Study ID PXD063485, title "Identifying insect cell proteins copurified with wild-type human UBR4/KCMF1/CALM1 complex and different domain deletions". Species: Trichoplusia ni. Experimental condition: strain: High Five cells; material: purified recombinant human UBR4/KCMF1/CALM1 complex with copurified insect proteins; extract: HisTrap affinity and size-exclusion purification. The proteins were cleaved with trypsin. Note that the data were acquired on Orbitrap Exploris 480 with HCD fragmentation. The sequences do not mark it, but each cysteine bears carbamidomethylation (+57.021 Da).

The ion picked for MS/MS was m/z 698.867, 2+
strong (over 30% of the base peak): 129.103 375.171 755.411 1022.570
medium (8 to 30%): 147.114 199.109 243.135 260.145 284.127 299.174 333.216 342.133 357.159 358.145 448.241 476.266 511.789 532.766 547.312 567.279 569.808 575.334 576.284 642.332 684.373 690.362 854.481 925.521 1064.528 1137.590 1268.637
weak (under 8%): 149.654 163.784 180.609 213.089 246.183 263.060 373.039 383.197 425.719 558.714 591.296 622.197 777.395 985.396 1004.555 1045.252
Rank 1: KMDPAVAHVDSVK [almost certain, 99%]
Modifications: none | Theoretical neutral mass: 1395.7180 Da | Matched intensity: 84% | Source protein: Protein 4.1 homolog isoform X1 (LOC113494423, A0A7E5VJS5) | Residues: 896-908 | Organism: Trichoplusia ni | Measured neutral mass: 1395.719 Da | Order taken from the database: none
Marked peaks: 129.10 (y1-H2O); 147.11 (y1); 213.09 (internal DP); 246.18 (y2); 260.15 (b2); 284.13 (internal DPA); 333.22 (y3); 357.16 (b3-H2O); 358.15 (b3-NH3); 375.17 (b3); 383.20 (internal DPAV); 425.72 (b8++); 448.24 (y4); 476.27 (internal PAVAH); 511.79 (y10++); 532.77 (b10++); 547.31 (y5); 567.28 (b11-H2O++); 575.33 (internal PAVAHV); 576.28 (b11++); 642.33 (b6); 684.37 (y6); 690.36 (parent-NH3++); 755.41 (y7); 854.48 (y8); 925.52 (y9); 1004.56 (y10-H2O); 1022.57 (y10); 1064.53 (b10); 1137.59 (y11); 1268.64 (y12)